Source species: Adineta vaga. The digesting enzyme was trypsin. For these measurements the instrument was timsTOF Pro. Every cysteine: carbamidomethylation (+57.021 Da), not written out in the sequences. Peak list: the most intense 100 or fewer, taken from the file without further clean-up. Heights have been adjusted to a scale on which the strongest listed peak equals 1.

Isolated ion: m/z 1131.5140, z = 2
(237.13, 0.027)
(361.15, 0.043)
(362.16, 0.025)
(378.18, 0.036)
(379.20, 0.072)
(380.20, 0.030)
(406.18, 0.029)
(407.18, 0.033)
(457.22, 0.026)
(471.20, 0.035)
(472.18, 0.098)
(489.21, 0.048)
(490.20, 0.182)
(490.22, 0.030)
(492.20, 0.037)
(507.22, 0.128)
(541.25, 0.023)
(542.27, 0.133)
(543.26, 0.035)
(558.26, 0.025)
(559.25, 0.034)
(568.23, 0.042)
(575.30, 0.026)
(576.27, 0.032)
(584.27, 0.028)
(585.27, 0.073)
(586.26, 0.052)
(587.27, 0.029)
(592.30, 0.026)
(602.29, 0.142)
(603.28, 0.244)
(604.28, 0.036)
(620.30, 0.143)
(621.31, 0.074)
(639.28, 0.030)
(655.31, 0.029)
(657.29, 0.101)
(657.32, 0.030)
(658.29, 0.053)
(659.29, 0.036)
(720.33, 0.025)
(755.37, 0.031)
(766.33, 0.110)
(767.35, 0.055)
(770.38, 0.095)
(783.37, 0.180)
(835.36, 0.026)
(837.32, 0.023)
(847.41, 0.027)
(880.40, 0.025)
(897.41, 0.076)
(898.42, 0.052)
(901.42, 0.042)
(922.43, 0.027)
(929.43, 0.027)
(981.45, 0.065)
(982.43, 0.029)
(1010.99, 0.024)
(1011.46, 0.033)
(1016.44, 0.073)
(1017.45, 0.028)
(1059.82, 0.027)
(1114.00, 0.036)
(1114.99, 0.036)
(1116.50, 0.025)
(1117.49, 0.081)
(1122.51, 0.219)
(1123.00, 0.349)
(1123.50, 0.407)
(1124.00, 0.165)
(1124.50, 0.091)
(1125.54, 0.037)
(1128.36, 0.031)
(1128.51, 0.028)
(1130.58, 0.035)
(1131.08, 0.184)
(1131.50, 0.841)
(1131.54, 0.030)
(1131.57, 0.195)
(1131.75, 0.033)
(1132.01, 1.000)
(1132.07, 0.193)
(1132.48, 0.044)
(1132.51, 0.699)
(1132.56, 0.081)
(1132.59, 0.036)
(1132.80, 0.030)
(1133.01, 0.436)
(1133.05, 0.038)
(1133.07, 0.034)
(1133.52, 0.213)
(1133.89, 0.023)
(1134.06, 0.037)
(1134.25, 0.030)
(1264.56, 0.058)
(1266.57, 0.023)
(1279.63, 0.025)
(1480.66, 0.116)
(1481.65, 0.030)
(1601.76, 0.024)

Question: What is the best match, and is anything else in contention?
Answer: QNYTLYNTFTDMIDYMTK
Confidence: 99%

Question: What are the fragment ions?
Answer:
  378.18 a3
  379.20 y3
  380.20 y3 isotope
  406.18 b3
  489.21 b4-H2O
  490.20 b4-NH3
  507.22 b4
  542.27 y4
  559.25 y9(2+)
  602.29 b5-H2O
  603.28 b5-NH3
  604.28 b5-NH3 isotope
  620.30 b5
  621.31 b5 isotope
  639.28 y5-H2O
  657.29 y5
  658.29 y5 isotope
  659.29 y5 2nd isotope
  755.37 a6
  766.33 b6-NH3
  770.38 y6
  783.37 b6
  880.40 b7-NH3
  897.41 b7
  898.42 b7 isotope
  901.42 y7
  981.45 b8-NH3
  1016.44 y8
  1017.45 y8 isotope
  1117.49 y9
  1122.51 p-H2O(2+)
  1123.00 p-NH3(2+)
  1123.50 p-NH3(2+) isotope
  1124.00 p-NH3(2+) 2nd isotope
  1124.50 p-NH3(2+) 3rd isotope
  1128.51 b9-NH3
  1131.50 p(2+)
  1264.56 y10

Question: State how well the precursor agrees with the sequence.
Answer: A theoretical m/z of 1131.5083 puts the error at +5.0 ppm.

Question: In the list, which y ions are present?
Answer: y3, y4, y5, y6, y7, y8, y9 and y10.

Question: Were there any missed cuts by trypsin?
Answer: Missed cleavages: none.